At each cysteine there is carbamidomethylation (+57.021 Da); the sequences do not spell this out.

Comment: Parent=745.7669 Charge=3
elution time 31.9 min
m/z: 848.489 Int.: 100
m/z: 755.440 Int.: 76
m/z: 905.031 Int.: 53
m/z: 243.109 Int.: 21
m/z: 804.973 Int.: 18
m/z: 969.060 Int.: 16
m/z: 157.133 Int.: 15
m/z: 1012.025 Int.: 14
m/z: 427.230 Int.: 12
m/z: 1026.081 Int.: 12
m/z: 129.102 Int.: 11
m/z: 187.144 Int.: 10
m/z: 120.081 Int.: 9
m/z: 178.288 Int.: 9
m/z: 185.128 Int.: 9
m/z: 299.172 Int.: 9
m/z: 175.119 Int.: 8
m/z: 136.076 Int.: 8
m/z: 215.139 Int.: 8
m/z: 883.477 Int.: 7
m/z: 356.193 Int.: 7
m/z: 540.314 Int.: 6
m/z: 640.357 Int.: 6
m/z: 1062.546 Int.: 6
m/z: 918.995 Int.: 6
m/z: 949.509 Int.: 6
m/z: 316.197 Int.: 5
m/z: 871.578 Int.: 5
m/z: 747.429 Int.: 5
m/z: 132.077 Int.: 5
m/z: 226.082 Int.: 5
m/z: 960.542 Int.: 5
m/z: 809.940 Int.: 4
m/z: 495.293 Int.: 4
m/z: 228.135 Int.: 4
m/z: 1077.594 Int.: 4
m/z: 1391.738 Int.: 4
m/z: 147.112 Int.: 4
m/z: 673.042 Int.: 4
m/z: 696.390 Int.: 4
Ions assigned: 175.119 = y1 +R, 755.440 = y13²⁺, 804.973 = y14²⁺ +V, 848.489 = y15²⁺ +S, 905.031 = y16²⁺ +L, 969.060 = y17²⁺ +Q, 1026.081 = y18²⁺ +N, 185.128 = b2 +AL, 299.172 = b3 +N, 427.230 = b4 +Q, 540.314 = b5 +L, 960.542 = y17-NH3²⁺, 157.133 = a2, 228.135 = internal LN, 243.109 = internal NQ, 356.193 = internal LNQ
Assignment: ALNQLSVPLGQLREEVLSLR 90%
Modified residues: none; Calculated monoisotopic mass: 2234.2747 Da; Precursor mass error: +1.9 ppm; Protein match: Conserved oligomeric Golgi complex subunit 2 (Cog2, Q921L5); Location: 84-103; Species: Mus musculus

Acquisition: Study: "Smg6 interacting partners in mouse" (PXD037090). The sample material stems from Mus musculus. Sample details: material: chromatoid body from testis; genotype: Smg6 germ-cell conditional knockout (Ngn3-Cre); extract: DDX4 immunoprecipitation (chromatoid body isolation). The digest was prepared with trypsin. Instrument used: LTQ Orbitrap Elite. Fragmentation used: HCD.